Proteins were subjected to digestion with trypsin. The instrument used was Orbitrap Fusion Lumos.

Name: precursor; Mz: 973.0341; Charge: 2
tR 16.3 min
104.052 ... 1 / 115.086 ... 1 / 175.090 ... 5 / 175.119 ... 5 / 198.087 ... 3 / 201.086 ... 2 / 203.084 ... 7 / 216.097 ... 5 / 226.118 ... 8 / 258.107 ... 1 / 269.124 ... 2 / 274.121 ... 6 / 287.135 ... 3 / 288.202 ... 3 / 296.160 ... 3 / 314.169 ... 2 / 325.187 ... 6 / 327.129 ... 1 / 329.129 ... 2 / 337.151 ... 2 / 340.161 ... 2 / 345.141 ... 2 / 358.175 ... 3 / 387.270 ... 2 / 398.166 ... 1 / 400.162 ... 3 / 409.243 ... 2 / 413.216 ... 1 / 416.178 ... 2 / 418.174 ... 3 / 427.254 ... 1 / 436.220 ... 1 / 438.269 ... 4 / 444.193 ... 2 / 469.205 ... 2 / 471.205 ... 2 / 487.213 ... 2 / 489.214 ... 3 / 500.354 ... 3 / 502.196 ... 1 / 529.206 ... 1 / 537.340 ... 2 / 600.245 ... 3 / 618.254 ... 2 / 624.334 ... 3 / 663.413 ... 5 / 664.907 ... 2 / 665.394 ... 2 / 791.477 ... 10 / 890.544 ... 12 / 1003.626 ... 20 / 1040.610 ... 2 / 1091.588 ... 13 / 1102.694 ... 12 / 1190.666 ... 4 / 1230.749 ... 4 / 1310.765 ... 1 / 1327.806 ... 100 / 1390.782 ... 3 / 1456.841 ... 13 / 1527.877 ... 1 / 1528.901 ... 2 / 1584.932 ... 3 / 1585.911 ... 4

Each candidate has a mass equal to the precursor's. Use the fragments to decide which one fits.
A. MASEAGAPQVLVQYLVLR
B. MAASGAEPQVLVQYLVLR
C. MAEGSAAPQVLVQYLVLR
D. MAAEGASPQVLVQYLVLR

Option B, MAASGAEPQVLVQYLVLR. Matched b and y ions by option: 13 for A, 18 for B, 13 for C and 14 for D.

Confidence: 99%
Ion assignments: {"175.119": "y1", "288.202": "y2", "387.270": "y3", "500.354": "y4", "663.413": "y5", "791.477": "y6", "890.544": "y7", "1003.626": "y8", "1102.694": "y9", "1230.749": "y10", "1327.806": "y11", "1456.841": "y12", "1527.877": "y13", "203.084": "b2", "274.121": "b3", "418.174": "b5", "489.214": "b6", "618.254": "b7", "400.162": "b5-H2O", "471.205": "b6-H2O", "600.245": "b7-H2O", "175.090": "a2", "198.087": "int(ASG-H2O)", "201.086": "int(AE)", "216.097": "int(ASG)", "226.118": "int(PQ)", "258.107": "int(GAE)", "287.135": "int(AASG)", "325.187": "int(PQV)", "345.141": "int(SGAE)", "438.269": "int(PQVL)", "537.340": "int(PQVLV)", "665.394": "int(PQVLVQ)", "104.052": "Imm-M"}